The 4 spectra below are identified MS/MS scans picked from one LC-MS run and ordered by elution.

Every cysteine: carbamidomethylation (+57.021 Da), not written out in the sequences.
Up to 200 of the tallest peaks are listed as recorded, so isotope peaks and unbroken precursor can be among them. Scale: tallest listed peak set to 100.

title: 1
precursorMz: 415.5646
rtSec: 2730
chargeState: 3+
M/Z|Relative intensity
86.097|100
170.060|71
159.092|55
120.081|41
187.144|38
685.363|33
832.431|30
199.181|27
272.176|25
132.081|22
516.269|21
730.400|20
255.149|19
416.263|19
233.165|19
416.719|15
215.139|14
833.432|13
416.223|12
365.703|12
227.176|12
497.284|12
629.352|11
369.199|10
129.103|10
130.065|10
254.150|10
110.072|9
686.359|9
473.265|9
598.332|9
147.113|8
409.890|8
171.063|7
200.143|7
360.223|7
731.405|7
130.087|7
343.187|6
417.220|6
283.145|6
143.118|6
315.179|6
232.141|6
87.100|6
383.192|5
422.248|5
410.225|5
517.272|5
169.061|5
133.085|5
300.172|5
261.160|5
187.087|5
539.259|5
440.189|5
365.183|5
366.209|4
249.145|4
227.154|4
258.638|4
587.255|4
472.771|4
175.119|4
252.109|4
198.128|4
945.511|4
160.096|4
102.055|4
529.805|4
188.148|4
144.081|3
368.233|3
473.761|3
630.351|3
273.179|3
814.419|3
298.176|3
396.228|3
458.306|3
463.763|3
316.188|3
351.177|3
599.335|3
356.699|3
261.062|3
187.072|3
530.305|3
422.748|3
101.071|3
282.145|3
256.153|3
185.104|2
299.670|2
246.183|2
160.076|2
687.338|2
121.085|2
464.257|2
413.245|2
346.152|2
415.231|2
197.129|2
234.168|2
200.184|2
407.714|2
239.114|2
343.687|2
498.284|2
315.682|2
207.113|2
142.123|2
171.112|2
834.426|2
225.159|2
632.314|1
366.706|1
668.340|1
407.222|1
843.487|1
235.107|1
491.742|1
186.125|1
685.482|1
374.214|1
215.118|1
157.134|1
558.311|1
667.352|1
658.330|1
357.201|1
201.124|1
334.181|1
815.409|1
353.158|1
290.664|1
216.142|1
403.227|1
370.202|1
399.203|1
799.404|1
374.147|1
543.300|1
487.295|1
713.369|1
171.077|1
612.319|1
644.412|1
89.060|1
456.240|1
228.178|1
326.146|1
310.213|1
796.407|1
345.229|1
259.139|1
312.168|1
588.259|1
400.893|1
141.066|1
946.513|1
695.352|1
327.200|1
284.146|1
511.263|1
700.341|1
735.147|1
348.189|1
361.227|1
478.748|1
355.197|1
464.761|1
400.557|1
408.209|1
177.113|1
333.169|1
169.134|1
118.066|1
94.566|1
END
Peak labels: y1 +K (147.11); y2 +V (246.18); y3 +N (360.22); y4 +H (497.28); y4++ (249.15); y5 +T (598.33); y5++ (299.67); y6 +S (685.36); y6++ (343.19); y7 +F (832.43); y8 +L (945.51); y8++ (473.27); y9++ +L (529.81); b2 +WL (300.17); y1-H2O (129.10); y1-NH3 (130.09); y5-H2O++ (290.66); y6-H2O (667.35); y6-NH3 (668.34); y6-H2O++ (334.18); y7-H2O (814.42); y7-NH3 (815.41); y7-H2O++ (407.71); y7-NH3++ (408.21); y8-H2O++ (464.26); b5-H2O (629.35); b6-H2O (730.40); b8-NH3++ (491.74); a2 (272.18); parent-NH3+++ (409.89); int(LL-CO) (199.18); int(FS-CO) (207.11); int(LL) (227.18); int(LF-CO) (233.17); int(FS) (235.11); int(TH) (239.11); int(HN) (252.11); int(LF) (261.16); int(STH) (326.15); int(LFS) (348.19); int(HNV) (351.18); int(THN) (353.16); int(STHN) (440.19); immonium L/I (86.10); immonium H (110.07); immonium F (120.08); immonium W (159.09); immonium L/I isotope (87.10); immonium F isotope (121.09); immonium W isotope (160.10); int(LL-CO) isotope (200.18); int(LL) isotope (228.18); int(LF-CO) isotope (234.17); a2 isotope (273.18); y6++ isotope (343.69); y3 isotope (361.23); parent-NH3+++ isotope (410.23); y8-H2O++ isotope (464.76); y8++ isotope (473.76); y4 isotope (498.28); y9++ isotope (530.31); y5 isotope (599.34); b5-H2O isotope (630.35); y6 isotope (686.36); b6-H2O isotope (731.41); y7 isotope (833.43); y7 2nd isotope (834.43); y8 isotope (946.51)
Suggested sequence: WLLFSTHNVK [0.99]

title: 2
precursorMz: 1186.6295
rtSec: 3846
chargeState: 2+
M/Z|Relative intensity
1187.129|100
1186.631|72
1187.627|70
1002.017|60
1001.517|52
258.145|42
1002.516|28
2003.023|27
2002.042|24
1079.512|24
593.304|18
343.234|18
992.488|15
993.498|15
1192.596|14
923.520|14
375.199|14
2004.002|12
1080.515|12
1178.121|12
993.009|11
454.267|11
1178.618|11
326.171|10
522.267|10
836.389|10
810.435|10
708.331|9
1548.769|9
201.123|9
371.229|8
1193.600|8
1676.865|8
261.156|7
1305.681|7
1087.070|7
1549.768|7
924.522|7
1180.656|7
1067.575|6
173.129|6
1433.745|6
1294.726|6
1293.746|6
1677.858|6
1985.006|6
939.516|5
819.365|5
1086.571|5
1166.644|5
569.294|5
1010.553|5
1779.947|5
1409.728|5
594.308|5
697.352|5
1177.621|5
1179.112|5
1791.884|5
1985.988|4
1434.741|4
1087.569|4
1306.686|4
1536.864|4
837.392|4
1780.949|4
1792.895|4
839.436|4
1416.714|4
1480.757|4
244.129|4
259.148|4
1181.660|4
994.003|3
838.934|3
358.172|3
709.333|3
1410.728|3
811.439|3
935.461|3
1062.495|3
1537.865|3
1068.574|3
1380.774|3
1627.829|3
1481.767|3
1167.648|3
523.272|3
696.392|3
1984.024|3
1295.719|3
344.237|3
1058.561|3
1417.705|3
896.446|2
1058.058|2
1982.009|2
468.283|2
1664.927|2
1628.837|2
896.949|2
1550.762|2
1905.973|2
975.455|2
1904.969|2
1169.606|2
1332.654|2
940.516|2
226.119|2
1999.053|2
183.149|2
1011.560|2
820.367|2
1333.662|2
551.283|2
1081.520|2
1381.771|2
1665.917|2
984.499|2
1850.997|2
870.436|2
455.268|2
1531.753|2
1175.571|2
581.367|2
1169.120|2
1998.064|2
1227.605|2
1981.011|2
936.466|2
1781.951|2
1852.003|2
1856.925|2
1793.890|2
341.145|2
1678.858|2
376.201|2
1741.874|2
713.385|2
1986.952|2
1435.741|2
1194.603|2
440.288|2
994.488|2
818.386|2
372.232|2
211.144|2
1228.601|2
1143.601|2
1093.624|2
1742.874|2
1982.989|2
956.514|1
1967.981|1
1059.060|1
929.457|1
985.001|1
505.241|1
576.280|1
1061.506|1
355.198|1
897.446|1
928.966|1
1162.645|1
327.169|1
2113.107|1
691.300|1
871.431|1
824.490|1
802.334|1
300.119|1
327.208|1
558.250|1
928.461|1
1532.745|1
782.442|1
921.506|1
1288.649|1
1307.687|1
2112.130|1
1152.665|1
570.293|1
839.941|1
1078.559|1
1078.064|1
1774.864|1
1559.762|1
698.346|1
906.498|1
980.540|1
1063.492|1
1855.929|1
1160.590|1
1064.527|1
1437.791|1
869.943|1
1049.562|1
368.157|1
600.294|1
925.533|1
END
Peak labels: y2 +NK (261.16); y3 +N (375.20); y4 +F (522.27); y5 +A (593.30); y6 +D (708.33); y7 +Q (836.39); y8 +V (935.46); y9 +G (992.49); y10 +S (1079.51); y11 +L (1192.60); y12 +L (1305.68); y13 +Q (1433.75); y14 +D (1548.77); y15 +K (1676.87); y15++ (838.93); y16 +D (1791.88); y16++ (896.45); y17 +L (1904.97); y18 +P (2002.04); y18++ (1001.52); y19++ +I (1058.06); y20++ +G (1086.57); b2 +SL (201.12); b3 +G (258.15); b4 +I (371.23); b5 +P (468.28); b6 +L (581.37); b7 +D (696.39); b8 +K (824.49); b9 +D (939.52); b10 +Q (1067.58); b11 +L (1180.66); b12 +L (1293.75); b13 +S (1380.77); b14 +G (1437.79); b15 +V (1536.86); b16 +Q (1664.93); b17 +D (1779.95); b18 +A (1851.00); b19 +F (1998.06); y2-NH3 (244.13); y3-NH3 (358.17); y4-NH3 (505.24); y5-NH3 (576.28); y6-NH3 (691.30); y7-H2O (818.39); y7-NH3 (819.37); y9-NH3 (975.46); y10-H2O (1061.51); y10-NH3 (1062.50); y11-NH3 (1175.57); y12-NH3 (1288.65); y13-NH3 (1416.71); y14-NH3 (1531.75); y16-NH3 (1774.86); y18-H2O (1984.02); y18-NH3 (1985.01); y18-NH3++ (993.01); y20-NH3++ (1078.06); b9-H2O (921.51); b10-H2O (1049.56); b11-H2O (1162.65); b19-NH3 (1981.01); a2 (173.13); a4 (343.23); a5 (440.29); a11 (1152.67); parent-H2O++ (1177.62); parent-NH3++ (1178.12); parent++ (1186.63); int(IP-CO) (183.15); int(IP) (211.14); int(PLD) (326.17); int(PLDK) (454.27); int(PLDKD) (569.29); int(PLDKDQ) (697.35); b3 isotope (259.15); int(PLD) isotope (327.17); a4 isotope (344.24); b4 isotope (372.23); y3 isotope (376.20); int(PLDK) isotope (455.27); y4 isotope (523.27); int(PLDKD) isotope (570.29); y5 isotope (594.31); int(PLDKDQ) isotope (698.35); y6 isotope (709.33); y7-NH3 isotope (820.37); y7 isotope (837.39); y15++ isotope (839.44); y15++ 2nd isotope (839.94); y16++ isotope (896.95); y16++ 2nd isotope (897.45); y8 isotope (936.47); b9 isotope (940.52); y18-NH3++ isotope (993.50); y18-NH3++ 2nd isotope (994.00); y18++ isotope (1002.02); y18++ 2nd isotope (1002.52); y19++ isotope (1058.56); y19++ 2nd isotope (1059.06); y10-NH3 isotope (1063.49); b10 isotope (1068.57); y20-NH3++ isotope (1078.56); y10 isotope (1080.52); y10 2nd isotope (1081.52); y20++ isotope (1087.07); y20++ 2nd isotope (1087.57); parent-NH3++ isotope (1178.62); parent-NH3++ 2nd isotope (1179.11); b11 isotope (1181.66); parent++ isotope (1187.13); parent++ 2nd isotope (1187.63); y11 isotope (1193.60); y11 2nd isotope (1194.60); y12 isotope (1306.69); y12 2nd isotope (1307.69); b13 isotope (1381.77); y13-NH3 isotope (1417.71); y13 isotope (1434.74); y13 2nd isotope (1435.74); y14-NH3 isotope (1532.75); b15 isotope (1537.87); y14 isotope (1549.77); y14 2nd isotope (1550.76); b16 isotope (1665.92); y15 isotope (1677.86); y15 2nd isotope (1678.86); b17 isotope (1780.95); b17 2nd isotope (1781.95); y16 isotope (1792.90); y16 2nd isotope (1793.89); b18 isotope (1852.00); y17 isotope (1905.97); b19-NH3 isotope (1982.01); b19-NH3 2nd isotope (1982.99); y18-NH3 isotope (1985.99); b19 isotope (1999.05); y18 isotope (2003.02); y18 2nd isotope (2004.00)
Suggested sequence: SLGIPLDKDQLLSGVQDAFNNK [0.99]

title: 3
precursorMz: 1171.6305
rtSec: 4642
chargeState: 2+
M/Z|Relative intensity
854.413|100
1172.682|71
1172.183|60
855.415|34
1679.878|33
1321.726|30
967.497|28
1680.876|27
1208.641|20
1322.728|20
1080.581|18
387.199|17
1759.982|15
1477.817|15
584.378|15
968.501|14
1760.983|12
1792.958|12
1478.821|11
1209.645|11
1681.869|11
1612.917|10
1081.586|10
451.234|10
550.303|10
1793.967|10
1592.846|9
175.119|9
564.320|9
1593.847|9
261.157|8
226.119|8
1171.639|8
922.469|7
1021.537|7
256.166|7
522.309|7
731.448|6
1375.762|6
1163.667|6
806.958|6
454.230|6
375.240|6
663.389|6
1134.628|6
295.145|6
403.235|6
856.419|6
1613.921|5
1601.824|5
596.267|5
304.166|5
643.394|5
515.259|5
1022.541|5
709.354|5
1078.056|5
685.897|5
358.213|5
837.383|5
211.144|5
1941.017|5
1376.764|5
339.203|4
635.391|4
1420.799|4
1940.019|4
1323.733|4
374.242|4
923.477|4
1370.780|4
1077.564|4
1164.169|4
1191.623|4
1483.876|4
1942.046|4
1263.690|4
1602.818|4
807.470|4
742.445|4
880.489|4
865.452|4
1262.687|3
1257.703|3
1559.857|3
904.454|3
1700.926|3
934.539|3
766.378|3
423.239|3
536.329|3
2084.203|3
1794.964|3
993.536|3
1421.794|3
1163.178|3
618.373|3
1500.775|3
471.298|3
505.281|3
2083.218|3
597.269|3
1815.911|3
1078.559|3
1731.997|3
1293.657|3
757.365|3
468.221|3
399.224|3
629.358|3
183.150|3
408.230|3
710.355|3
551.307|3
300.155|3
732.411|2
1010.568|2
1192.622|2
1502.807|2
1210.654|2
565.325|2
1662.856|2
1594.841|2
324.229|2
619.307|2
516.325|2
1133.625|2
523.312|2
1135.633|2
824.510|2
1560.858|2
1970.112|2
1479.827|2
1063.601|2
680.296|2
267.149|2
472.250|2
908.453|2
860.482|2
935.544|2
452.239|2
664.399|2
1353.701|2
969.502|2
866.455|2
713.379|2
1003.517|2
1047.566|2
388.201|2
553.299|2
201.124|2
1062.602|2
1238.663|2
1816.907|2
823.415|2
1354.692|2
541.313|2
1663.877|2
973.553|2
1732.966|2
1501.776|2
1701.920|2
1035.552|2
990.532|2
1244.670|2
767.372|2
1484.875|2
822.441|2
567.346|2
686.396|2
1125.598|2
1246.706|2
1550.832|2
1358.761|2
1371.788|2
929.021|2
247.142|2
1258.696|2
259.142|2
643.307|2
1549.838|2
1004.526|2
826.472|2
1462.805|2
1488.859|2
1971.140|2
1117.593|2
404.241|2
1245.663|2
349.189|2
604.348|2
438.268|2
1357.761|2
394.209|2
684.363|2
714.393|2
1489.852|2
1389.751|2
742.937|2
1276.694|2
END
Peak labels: y1 +R (175.12); y3 +PD (387.20); y4 +Q (515.26); y6 +NQ (757.37); y7 +P (854.41); y8 +L (967.50); y9 +L (1080.58); y10 +Q (1208.64); y11 +L (1321.73); y12 +V (1420.80); y13 +G (1477.82); y14 +D (1592.85); y15 +S (1679.88); y16 +I (1792.96); y17 +F (1940.02); b3 +VGV (256.17); b4 +F (403.24); b5 +F (550.30); b6 +I (663.39); b8 +SD (865.45); b9 +G (922.47); b10 +V (1021.54); b11 +L (1134.63); b12 +Q (1262.69); b13 +L (1375.76); b14 +L (1488.86); y7-NH3 (837.38); y10-NH3 (1191.62); y15-NH3 (1662.86); b7-H2O (732.41); b9-H2O (904.45); b12-H2O (1244.67); b13-H2O (1357.76); a4 (375.24); a5 (522.31); a6 (635.39); a10 (993.54); parent++ (1171.64); int(LP-CO) (183.15); int(IS) (201.12); int(LP) (211.14); int(QP) (226.12); int(VF) (247.14); int(FI) (261.16); int(FF-CO) (267.15); int(FF) (295.15); int(GVF) (304.17); int(LLP) (324.23); int(VFF) (394.21); int(FFI) (408.23); int(LLPN) (438.27); int(GVFF) (451.23); int(PNQQ) (468.22); int(PNQQPD) (680.30); y3 isotope (388.20); b4 isotope (404.24); int(GVFF) isotope (452.24); a5 isotope (523.31); b5 isotope (551.31); b6 isotope (664.40); y7 isotope (855.42); y7 2nd isotope (856.42); b8 isotope (866.46); b9 isotope (923.48); y8 isotope (968.50); y8 2nd isotope (969.50); b10 isotope (1022.54); y9 isotope (1081.59); b11 isotope (1135.63); y10-NH3 isotope (1192.62); y10 isotope (1209.65); y10 2nd isotope (1210.65); b12-H2O isotope (1245.66); b12 isotope (1263.69); y11 isotope (1322.73); y11 2nd isotope (1323.73); b13-H2O isotope (1358.76); b13 isotope (1376.76); y12 isotope (1421.79); y13 isotope (1478.82); y13 2nd isotope (1479.83); b14 isotope (1489.85); y14 isotope (1593.85); y14 2nd isotope (1594.84); y15-NH3 isotope (1663.88); y15 isotope (1680.88); y15 2nd isotope (1681.87); y16 isotope (1793.97); y16 2nd isotope (1794.96); y17 isotope (1941.02); y17 2nd isotope (1942.05)
Suggested sequence: VGVFFISDGVLQLLPNQQPDR [0.99]

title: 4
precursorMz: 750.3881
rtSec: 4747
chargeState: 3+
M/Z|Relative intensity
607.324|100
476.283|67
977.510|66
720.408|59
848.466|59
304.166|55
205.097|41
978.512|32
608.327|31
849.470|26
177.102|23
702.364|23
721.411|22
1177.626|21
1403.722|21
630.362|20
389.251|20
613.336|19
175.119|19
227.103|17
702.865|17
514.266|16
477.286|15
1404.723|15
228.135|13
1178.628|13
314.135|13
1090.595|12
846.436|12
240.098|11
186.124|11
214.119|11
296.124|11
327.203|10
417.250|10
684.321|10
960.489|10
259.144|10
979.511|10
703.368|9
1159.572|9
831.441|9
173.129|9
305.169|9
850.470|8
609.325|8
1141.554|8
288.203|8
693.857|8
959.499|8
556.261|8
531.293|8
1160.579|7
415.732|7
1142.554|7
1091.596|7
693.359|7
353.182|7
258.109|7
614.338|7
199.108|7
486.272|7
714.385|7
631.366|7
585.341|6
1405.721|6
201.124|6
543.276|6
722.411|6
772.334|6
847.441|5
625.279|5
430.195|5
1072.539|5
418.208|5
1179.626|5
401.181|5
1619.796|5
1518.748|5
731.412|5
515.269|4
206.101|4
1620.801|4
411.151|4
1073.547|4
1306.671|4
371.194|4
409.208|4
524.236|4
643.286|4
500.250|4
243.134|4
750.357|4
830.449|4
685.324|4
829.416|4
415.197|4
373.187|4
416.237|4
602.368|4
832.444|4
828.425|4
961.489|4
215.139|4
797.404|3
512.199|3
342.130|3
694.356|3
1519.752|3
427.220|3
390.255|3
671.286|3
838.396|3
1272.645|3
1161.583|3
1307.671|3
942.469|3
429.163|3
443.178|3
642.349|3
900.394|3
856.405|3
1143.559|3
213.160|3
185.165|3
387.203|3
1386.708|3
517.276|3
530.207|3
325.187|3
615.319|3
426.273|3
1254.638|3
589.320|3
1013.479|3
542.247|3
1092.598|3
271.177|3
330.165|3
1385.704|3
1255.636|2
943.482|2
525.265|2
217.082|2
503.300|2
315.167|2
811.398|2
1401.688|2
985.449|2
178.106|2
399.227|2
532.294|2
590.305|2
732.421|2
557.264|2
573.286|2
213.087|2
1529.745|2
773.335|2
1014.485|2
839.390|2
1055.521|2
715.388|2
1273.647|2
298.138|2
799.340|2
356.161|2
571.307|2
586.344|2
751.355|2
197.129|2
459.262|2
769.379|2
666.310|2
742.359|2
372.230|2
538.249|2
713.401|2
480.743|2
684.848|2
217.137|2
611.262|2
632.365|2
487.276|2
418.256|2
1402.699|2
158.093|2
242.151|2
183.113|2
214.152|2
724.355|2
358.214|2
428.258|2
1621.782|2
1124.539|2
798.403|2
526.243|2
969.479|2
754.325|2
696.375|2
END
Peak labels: y1 +R (175.12); y2 +I (288.20); y3 +T (389.25); y4 +S (476.28); y5 +M (607.32); y6 +L (720.41); y7 +Q (848.47); y8 +E (977.51); y9 +I (1090.60); y10 +S (1177.63); y10++ (589.32); y11 +E (1306.67); y12 +P (1403.72); y12++ (702.36); y13 +D (1518.75); y14 +T (1619.80); b2 +GF (205.10); b3 +V (304.17); b4 +L (417.25); b5 +N (531.29); b6 +V (630.36); b7 +T (731.41); b8 +D (846.44); b10 +PE (1072.54); b11 +S (1159.57); b12 +I (1272.65); b13 +E (1401.69); b14 +Q (1529.75); y1-NH3 (158.09); y2-NH3 (271.18); y3-H2O++ (186.12); y7-H2O (830.45); y7-NH3 (831.44); y7-H2O++ (415.73); y8-H2O (959.50); y8-NH3 (960.49); y8-NH3++ (480.74); y12-H2O (1385.70); y12-H2O++ (693.36); y12-NH3++ (693.86); b5-NH3 (514.27); b6-NH3 (613.34); b7-H2O (713.40); b7-NH3 (714.39); b8-H2O (828.43); b8-NH3 (829.42); b11-H2O (1141.55); b12-H2O (1254.64); a2 (177.10); a5 (503.30); a6 (602.37); int(VT-CO) (173.13); int(VT-H2O) (183.11); int(VL-CO) (185.17); int(TI-H2O) (197.13); int(PE-CO) (199.11); int(VT) (201.12); int(DP) (213.09); int(VL) (213.16); int(NV) (214.12); int(QL-CO) (214.15); int(TI) (215.14); int(TD) (217.08); int(PE) (227.10); int(LN) (228.14); int(EQ-H2O) (240.10); int(QL) (242.15); int(IE) (243.13); int(EQ) (258.11); int(TDP-H2O) (296.12); int(TDP) (314.14); int(NVT) (315.17); int(VLN) (327.20); int(ESI) (330.17); int(DPE) (342.13); int(IEQ-H2O) (353.18); int(IEQ) (371.19); int(QLM) (373.19); int(VLNV) (426.27); int(PESI) (427.22); int(LNVT) (428.26); int(DPES) (429.16); int(NVTD) (430.20); int(TDPE) (443.18); int(PESIE) (556.26); int(PESIEQ) (684.32); a2 isotope (178.11); b2 isotope (206.10); b3 isotope (305.17); y3 isotope (390.26); y7-H2O++ isotope (416.24); b4 isotope (418.26); y4 isotope (477.29); b5-NH3 isotope (515.27); b5 isotope (532.29); int(PESIE) isotope (557.26); y5 isotope (608.33); y5 2nd isotope (609.33); b6-NH3 isotope (614.34); b6 isotope (631.37); b6 2nd isotope (632.37); int(PESIEQ) isotope (685.32); y12-NH3++ isotope (694.36); y12++ isotope (702.87); y12++ 2nd isotope (703.37); b7-NH3 isotope (715.39); y6 isotope (721.41); y6 2nd isotope (722.41); b7 isotope (732.42); y7-NH3 isotope (832.44); b8 isotope (847.44); y7 isotope (849.47); y7 2nd isotope (850.47); y8-NH3 isotope (961.49); y8 isotope (978.51); y8 2nd isotope (979.51); b10 isotope (1073.55); y9 isotope (1091.60); y9 2nd isotope (1092.60); b11-H2O isotope (1142.55); b11-H2O 2nd isotope (1143.56); b11 isotope (1160.58); b11 2nd isotope (1161.58); y10 isotope (1178.63); y10 2nd isotope (1179.63); b12-H2O isotope (1255.64); b12 isotope (1273.65); y11 isotope (1307.67); y12-H2O isotope (1386.71); b13 isotope (1402.70); y12 isotope (1404.72); y12 2nd isotope (1405.72); y13 isotope (1519.75); y14 isotope (1620.80); y14 2nd isotope (1621.78)
Suggested sequence: GFVLNVTDPESIEQLMSTIR [0.99]

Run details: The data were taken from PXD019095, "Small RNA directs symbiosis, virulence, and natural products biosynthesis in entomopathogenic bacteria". Sample: Photorhabdus laumondii. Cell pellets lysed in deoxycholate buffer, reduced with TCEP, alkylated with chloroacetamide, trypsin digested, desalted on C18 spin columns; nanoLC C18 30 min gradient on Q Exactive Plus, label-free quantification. The peptides come from proteins digested with trypsin.